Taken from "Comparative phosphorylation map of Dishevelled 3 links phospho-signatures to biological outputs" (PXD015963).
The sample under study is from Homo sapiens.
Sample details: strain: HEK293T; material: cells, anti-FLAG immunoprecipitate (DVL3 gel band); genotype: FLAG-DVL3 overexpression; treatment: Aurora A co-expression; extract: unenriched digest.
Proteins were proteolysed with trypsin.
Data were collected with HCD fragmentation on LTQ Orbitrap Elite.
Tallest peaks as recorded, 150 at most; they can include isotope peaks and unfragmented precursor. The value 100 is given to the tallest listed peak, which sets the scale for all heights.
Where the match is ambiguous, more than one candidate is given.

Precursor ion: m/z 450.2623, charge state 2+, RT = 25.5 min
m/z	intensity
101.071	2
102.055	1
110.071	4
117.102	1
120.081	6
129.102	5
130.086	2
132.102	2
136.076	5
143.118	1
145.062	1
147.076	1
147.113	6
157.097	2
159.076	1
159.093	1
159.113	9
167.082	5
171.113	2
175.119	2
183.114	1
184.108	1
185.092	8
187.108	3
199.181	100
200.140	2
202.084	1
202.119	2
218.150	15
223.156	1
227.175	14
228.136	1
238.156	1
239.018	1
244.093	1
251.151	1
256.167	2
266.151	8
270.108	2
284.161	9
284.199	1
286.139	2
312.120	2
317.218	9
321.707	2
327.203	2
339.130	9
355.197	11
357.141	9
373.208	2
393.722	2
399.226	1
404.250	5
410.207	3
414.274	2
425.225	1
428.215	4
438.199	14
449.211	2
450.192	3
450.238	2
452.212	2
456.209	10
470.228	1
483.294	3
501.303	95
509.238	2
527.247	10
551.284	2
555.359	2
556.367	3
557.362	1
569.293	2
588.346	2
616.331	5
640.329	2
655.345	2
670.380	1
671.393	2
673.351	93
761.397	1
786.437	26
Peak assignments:
199.181	a2
501.303	y5
673.351	y7
786.437	y8
218.150	y2
227.175	b2
355.197	int PSVA
357.141	int GDPS
159.113	int SV-CO
284.161	int PSV
317.218	y3
266.151	int PSV-H2O
185.092	int PS
147.113	y1
129.102	y1-H2O
167.082	int PS-H2O
404.250	y4
616.331	y6
483.294	y5-H2O
187.108	int SV
200.140	y2-H2O
286.139	int IGD
171.113	int IG
393.722	y8 2+
655.345	y7-H2O
130.086	y1-NH3
270.108	int GDP
157.097	int PS-CO
399.226	b4
284.199	b3
143.118	int IG-CO
Interpretation: LIGDPSVAK, 0.99
Modified residues: none
Molecular formula: C40H70N10O13
Intensity explained: 78%
Cleavages seen: 8 of 8
Taxon: Homo sapiens
Observed mass: 898.510 Da
Specificity: one end was not made by the enzyme
Order taken from the database: none